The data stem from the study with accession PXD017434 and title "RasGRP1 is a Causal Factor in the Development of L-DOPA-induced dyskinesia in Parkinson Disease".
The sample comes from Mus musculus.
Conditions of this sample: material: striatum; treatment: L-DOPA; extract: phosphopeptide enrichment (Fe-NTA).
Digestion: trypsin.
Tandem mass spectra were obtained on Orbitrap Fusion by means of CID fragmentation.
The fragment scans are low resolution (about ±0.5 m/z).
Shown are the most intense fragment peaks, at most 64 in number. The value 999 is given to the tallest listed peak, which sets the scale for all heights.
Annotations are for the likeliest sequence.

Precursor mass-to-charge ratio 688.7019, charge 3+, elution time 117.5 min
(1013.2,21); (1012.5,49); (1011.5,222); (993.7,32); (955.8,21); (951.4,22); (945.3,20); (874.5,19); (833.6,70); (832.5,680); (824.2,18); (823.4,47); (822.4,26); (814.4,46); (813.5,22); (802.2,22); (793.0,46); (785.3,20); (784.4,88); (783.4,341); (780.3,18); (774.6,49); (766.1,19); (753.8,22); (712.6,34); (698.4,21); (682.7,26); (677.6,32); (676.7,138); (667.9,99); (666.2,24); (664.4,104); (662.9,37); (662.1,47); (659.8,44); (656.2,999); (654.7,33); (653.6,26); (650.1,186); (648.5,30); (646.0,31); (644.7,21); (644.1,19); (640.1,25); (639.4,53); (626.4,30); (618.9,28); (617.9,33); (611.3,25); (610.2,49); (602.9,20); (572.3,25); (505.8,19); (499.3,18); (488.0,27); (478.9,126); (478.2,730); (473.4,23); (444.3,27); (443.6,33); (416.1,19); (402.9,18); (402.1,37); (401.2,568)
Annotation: 656.2 is parent-H3PO4+++, 478.2 is b4-H3PO4++, 832.5 is b10++, 401.2 is y3+, 783.4 is b10-H3PO4++, 1011.5 is y9+, 676.7 is b8-H3PO4++ or b7++, 667.9 is b7-H2O++, 1012.5 is y9+ isotope, 402.1 is y3+ isotope, 813.5 is y7+
Top candidate: (+229.16)-WLK(+229.16)S(+79.97)PTTPVDPER [secure, 98%]
PTMs: a TMT 6/10/11-plex tag on the N-terminus, a TMT 6/10/11-plex tag on K3 and phosphorylation on S4
Matched intensity: 67%
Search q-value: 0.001
Protein match: Calmodulin-regulated spectrin-associated protein 2 (Camsap2, Q8C1B1)
Species: Mus musculus